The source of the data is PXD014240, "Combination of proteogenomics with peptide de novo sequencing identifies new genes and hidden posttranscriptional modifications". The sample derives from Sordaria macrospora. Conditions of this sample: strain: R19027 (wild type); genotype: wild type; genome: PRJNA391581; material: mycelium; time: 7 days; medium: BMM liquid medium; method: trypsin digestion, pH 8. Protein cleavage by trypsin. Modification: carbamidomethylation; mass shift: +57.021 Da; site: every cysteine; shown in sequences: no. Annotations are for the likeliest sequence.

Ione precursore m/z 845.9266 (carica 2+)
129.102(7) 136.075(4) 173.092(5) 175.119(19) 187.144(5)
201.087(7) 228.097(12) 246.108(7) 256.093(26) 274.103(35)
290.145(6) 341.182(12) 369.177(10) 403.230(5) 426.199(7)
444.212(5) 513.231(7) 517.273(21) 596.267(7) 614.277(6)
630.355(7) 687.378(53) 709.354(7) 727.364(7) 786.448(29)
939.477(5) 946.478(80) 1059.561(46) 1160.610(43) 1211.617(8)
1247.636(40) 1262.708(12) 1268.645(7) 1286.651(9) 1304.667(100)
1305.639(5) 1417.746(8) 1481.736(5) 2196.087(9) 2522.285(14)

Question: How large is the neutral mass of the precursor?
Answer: 1689.839 Da, obtained as 2 × (m/z − 1.00728).

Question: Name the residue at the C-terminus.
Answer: Arginine (R).

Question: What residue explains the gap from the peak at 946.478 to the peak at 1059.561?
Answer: Observed 113.083, residue mass 113.084, matched to leucine or isoleucine (L/I).

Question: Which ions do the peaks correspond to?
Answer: 175.119 -> y(1); 290.145 -> y(2); 403.230 -> y(3); 517.273 -> y(4); 630.355 -> y(5); 687.378 -> y(6); 786.448 -> y(7); 946.478 -> y(8); 1059.561 -> y(9); 1160.610 -> y(10); 1247.636 -> y(11); 1304.667 -> y(12); 1417.746 -> y(13); 274.103 -> b(3); 444.212 -> b(5); 1286.651 -> y(12)-H2O; 256.093 -> b(3)-H2O; 369.177 -> b(4)-H2O; 426.199 -> b(5)-H2O; 513.231 -> b(6)-H2O; 614.277 -> b(7)-H2O; 727.364 -> b(8)-H2O; 246.108 -> a(3)

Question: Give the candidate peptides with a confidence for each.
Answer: DGTLGSTLCVGINLDR, probability 0.99

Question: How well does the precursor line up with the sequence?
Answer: By calculation the m/z is 845.9251, which means an error of +1.8 ppm.